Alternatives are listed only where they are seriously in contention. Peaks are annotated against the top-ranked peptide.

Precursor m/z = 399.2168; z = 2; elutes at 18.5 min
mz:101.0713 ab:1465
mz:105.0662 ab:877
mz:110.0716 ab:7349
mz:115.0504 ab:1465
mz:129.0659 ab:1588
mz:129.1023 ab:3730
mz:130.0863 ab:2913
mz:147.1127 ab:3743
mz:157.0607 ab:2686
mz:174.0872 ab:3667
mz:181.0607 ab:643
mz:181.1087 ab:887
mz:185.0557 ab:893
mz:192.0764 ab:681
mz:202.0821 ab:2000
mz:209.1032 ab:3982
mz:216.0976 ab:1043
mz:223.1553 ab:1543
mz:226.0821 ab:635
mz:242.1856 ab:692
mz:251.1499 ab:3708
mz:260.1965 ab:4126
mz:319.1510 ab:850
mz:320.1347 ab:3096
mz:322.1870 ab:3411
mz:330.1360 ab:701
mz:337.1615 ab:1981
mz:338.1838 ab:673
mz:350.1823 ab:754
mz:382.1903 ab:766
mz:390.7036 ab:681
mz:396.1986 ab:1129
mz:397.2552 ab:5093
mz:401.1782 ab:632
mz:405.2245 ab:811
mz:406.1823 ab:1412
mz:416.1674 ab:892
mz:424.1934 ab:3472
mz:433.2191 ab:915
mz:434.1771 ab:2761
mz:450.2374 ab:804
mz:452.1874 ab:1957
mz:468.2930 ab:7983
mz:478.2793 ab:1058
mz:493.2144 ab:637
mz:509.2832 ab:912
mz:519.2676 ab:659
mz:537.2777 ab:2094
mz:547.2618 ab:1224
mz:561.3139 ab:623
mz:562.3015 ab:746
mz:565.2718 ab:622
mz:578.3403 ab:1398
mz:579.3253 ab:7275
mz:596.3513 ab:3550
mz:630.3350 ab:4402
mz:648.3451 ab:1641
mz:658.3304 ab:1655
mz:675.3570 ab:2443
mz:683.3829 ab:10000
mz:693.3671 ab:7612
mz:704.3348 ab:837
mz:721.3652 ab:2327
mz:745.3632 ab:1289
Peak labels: y1 147.11 | y2 260.20 | y3 397.26 | y4 468.29 | y5 596.35 | y6 683.38 | b2 202.08 | b4 401.18 | y1-H2O 129.10 | y1-NH3 130.09 | y2-H2O 242.19 | y5-NH3 579.33 | b2-NH3 185.06 | a2 174.09 | parent-NH3++ 390.70 | AH-CO internal 181.11 | AH internal 209.10 | SQ internal 216.10 | HL-CO internal 223.16 | HL internal 251.15 | AHL internal 322.19 | QAH internal 337.16 | SQAH internal 424.19 | Imm-Q 101.07 | Imm-H 110.07
Candidates, best first:
#1 NSQAHLK, probability 0.99
Chemical formula: C33H56N12O11
Monoisotopic mass: 796.4192 Da
Intensity explained: 60%
Neutral mass: 796.419 Da
Stretches of unproven order: none

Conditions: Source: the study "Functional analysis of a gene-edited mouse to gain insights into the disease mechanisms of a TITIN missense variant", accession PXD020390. Sample origin: Mus musculus. The sample: material: heart. Proteolysis: trypsin. Analysis was carried out on Q Exactive.